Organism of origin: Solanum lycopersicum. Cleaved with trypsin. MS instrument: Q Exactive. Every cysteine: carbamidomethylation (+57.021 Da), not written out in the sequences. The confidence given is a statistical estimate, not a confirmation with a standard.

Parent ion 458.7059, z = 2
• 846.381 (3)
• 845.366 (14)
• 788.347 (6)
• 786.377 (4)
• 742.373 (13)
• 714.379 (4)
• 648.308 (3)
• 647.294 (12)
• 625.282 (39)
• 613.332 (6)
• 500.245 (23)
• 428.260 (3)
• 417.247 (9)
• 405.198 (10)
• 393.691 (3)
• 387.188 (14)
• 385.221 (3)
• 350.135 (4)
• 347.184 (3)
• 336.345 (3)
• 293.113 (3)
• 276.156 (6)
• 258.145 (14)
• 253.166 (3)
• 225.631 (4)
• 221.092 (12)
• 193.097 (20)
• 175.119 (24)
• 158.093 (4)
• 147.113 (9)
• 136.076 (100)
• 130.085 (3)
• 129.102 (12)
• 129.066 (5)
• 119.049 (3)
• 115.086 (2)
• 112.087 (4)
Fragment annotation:
136.076,imm(Y)
625.282,y5
193.097,internal GY-CO
258.145,y2-H2O
387.188,y3-H2O
845.366,y7
129.102,y1-H2O
221.092,internal GY
405.198,y3
147.113,y1
276.156,y2
788.347,y6
129.066,b2
350.135,internal GYE
130.085,y1-NH3
293.113,internal YE
Top candidate: AGYGYEEK
Probability: 0.99
Other possibilities: none found
Modified residues: none | Chemical formula: C41H57N9O15 | Precursor error: -0.2 ppm | Cleavages seen: 6 of 7 | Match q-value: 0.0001 | Source protein: C2 domain-containing protein (LOC101259408, A0A3Q7FH75) | Species: Solanum lycopersicum | Precursor neutral mass: 915.397 Da